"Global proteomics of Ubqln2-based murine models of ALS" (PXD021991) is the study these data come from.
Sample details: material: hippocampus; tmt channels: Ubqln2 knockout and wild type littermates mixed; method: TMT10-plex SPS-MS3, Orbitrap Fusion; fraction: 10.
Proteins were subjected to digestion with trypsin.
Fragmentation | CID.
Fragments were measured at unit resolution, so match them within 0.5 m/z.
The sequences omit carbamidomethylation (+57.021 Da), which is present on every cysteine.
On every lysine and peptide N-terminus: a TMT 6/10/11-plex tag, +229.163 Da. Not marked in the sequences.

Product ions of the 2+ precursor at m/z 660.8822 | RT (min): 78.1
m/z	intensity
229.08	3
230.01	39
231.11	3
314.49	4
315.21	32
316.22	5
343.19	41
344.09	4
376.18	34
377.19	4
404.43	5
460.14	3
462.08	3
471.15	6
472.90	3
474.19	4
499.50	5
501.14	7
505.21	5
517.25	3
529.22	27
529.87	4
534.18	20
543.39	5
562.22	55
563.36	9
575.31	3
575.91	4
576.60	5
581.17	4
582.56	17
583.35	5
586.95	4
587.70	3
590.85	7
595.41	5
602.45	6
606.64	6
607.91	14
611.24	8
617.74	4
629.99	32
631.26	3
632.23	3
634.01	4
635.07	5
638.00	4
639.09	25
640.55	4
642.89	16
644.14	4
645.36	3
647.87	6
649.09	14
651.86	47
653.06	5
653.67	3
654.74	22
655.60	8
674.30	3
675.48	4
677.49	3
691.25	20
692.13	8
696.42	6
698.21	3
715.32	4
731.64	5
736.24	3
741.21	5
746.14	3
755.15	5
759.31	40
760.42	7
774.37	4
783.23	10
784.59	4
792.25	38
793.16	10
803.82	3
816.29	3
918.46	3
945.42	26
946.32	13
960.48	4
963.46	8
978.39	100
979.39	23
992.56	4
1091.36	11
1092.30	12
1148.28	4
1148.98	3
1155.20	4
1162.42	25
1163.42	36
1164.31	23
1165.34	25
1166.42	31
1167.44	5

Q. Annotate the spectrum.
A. 978.39 = y6; 562.22 = y3; 651.86 = p-H2O++; 343.19 = b1; 759.31 = b4; 792.25 = y5; 376.18 = y1; 315.21 = a1; 529.22 = b2; 945.42 = b6; 979.39 = y6 isotope; 691.25 = y4; 946.32 = b6 isotope; 793.16 = y5 isotope; 563.36 = y3 isotope; 692.13 = y4 isotope; 760.42 = b4 isotope; 501.14 = a2; 505.21 = y2; 741.21 = b4-H2O; 774.37 = y5-H2O; 960.48 = y6-H2O; 377.19 = y1 isotope; 816.29 = b5; 674.30 = y4-NH3

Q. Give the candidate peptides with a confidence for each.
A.
1) LWTEGEK, probability 0.99

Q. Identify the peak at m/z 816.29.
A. The annotation at m/z 816.29 is b5, which stands for the first 5 residues (LWTEG), charge 1+.

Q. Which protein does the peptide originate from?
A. Teneurin-2 (TENM2, Q9NT68, Homo sapiens), residues 2724 to 2730 (other genes whose proteins hold it: 3).

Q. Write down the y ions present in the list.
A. y1, y2, y3, y4, y5 and y6.

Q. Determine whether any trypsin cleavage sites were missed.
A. None.